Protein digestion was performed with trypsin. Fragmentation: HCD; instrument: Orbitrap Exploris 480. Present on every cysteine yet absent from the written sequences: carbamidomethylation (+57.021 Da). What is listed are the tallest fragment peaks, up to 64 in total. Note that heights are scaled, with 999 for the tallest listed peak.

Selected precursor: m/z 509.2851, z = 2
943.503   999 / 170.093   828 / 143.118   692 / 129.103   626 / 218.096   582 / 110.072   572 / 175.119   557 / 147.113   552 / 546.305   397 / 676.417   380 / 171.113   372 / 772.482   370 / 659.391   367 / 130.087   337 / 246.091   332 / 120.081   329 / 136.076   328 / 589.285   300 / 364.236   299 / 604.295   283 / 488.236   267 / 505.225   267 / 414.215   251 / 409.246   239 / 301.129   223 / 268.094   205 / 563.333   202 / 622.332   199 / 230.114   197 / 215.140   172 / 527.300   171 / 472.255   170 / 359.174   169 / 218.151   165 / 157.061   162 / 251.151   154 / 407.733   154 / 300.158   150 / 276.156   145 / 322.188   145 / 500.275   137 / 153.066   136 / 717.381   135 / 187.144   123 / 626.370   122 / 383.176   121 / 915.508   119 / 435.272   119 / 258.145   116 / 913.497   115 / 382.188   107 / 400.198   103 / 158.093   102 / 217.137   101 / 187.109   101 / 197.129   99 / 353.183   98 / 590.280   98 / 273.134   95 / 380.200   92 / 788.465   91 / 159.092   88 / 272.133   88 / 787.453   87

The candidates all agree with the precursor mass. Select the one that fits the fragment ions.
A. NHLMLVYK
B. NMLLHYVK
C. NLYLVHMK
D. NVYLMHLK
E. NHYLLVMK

(B)

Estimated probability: 0.90
Fragment assignments: 129.103 [y1-H2O], 218.096 [a2], 110.072 [imm H], 147.113 [y1], 546.305 [y4], 772.482 [y6], 659.391 [y5], 130.087 [y1-NH3], 246.091 [b2], 136.076 [imm Y], 364.236 [internal-LLH], 414.215 [internal-LHY], 409.246 [y3], 527.300 [internal-LLHY], 472.255 [b4], 359.174 [b3], 500.275 [p-H2O++], 400.198 [internal-HYV]